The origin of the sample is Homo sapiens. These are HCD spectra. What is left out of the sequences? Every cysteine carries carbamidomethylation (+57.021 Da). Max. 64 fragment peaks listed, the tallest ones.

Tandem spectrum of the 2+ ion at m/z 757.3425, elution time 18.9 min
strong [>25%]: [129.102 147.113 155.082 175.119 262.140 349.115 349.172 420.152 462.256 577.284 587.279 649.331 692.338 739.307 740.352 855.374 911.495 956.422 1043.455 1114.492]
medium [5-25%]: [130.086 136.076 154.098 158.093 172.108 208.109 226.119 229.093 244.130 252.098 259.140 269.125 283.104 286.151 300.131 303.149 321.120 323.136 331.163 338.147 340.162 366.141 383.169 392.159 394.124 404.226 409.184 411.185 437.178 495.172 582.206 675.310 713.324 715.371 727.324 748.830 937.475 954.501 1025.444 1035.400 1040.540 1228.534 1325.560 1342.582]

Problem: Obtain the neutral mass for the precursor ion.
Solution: 1512.670 Da, which is the difference m/z − 1.00728 multiplied by 2.

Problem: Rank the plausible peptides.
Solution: [Carbamyl]-KNNASTDYDLSDK
Estimated probability: 99%

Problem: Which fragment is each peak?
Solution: 147.113 y1; 262.140 y2; 349.172 y3; 462.256 y4; 577.284 y5; 740.352 y6; 855.374 y7; 956.422 y8; 1043.455 y9; 1114.492 y10; 1228.534 y11; 1342.582 y12; 172.108 b1; 286.151 b2; 129.102 y1-H2O; 130.086 y1-NH3; 244.130 y2-H2O; 331.163 y3-H2O; 1025.444 y9-H2O; 1325.560 y12-NH3; 269.125 b2-NH3; 383.169 b3-NH3; 1035.400 b9-NH3; 748.830 precursor-NH3++; 229.093 internal NN; 300.131 internal NNA; 394.124 internal DYD; 495.172 internal TDYD; 136.076 Imm-Y

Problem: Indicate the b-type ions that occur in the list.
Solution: b1 and b2.